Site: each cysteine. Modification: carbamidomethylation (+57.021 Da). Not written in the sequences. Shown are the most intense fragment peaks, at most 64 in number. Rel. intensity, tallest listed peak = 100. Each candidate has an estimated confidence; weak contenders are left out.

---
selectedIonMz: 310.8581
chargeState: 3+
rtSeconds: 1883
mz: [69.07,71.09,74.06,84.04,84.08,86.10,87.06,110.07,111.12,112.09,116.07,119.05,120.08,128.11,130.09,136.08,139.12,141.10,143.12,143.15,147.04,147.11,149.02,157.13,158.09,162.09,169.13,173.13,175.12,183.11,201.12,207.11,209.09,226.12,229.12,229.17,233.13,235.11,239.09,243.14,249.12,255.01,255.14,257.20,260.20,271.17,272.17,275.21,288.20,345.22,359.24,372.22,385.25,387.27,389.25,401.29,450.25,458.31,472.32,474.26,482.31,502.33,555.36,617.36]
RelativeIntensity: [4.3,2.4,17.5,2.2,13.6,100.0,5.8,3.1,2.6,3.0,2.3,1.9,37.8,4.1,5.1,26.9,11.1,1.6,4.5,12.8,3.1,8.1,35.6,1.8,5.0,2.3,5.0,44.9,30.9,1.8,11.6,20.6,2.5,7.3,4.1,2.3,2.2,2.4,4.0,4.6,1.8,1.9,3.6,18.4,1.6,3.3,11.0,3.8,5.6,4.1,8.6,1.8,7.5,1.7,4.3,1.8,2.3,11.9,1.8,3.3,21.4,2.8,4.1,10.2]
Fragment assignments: 147.11 (y1), 74.06 (y1²⁺), 275.21 (y2), 389.25 (y3), 502.33 (y4), 617.36 (y5), 201.12 (b2), 130.09 (y1-NH3), 257.20 (y2-H2O), 372.22 (y3-NH3), 183.11 (b2-H2O), 173.13 (a2), 84.08 (Imm-K-NH3), 86.10 (Imm-L/I), 87.06 (Imm-N)
Likeliest peptide: LSIDINKK (prob. 0.99)
Modified residues: none
Chemical formula: C41H75N11O13
Calculated monoisotopic mass: 929.5546 Da

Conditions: Taxonomy: Schistosoma mansoni. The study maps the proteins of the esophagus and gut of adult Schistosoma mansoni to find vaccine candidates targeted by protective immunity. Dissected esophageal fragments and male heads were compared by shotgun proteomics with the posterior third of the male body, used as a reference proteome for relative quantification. Experimental condition: material: male posterior third (back end); time: adult, 45 days after mouse infection; sex: male. Protein digestion was performed with trypsin.